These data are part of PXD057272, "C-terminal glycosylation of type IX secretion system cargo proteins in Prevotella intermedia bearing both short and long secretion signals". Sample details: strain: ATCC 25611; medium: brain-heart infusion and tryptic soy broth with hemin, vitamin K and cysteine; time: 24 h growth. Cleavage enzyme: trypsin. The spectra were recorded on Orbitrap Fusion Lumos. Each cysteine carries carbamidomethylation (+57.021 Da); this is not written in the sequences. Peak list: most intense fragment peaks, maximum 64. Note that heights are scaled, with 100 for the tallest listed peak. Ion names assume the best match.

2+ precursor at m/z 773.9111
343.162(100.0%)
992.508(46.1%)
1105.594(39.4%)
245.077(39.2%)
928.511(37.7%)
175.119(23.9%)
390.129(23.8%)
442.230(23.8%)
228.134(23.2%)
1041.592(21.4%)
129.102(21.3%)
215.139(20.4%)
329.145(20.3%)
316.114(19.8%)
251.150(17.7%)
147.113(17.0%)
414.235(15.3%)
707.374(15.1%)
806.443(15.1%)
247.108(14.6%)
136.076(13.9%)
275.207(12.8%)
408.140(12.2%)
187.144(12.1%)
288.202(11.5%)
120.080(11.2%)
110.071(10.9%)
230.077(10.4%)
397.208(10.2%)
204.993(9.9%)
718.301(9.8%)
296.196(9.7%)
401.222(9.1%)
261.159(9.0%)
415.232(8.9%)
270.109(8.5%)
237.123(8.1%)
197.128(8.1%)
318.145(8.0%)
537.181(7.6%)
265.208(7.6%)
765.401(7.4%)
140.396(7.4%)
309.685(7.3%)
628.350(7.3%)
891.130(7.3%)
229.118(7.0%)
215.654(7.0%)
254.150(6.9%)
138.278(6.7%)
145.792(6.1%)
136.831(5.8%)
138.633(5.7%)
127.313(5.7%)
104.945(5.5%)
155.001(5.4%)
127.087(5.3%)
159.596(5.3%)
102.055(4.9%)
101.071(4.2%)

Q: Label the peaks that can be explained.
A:
* 102.055 = immonium E
* 129.102 = y1-H2O
* 147.113 = y1
* 228.134 = b2
* 275.207 = y2
* 329.145 = internal-NDV
* 343.162 = b3
* 414.235 = a4
* 442.230 = b4
* 707.374 = y6
* 765.401 = prec-NH3++
* 806.443 = y7
* 928.511 = y9-CH4SO
* 992.508 = y9
* 1041.592 = y10-CH4SO
* 1105.594 = y10

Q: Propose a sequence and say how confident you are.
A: INDVLGEVGM(ox)LDKK - high, 99%

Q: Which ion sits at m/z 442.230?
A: At m/z 442.230 the ion is b4, which denotes the first 4 residues (INDV), charge 1+.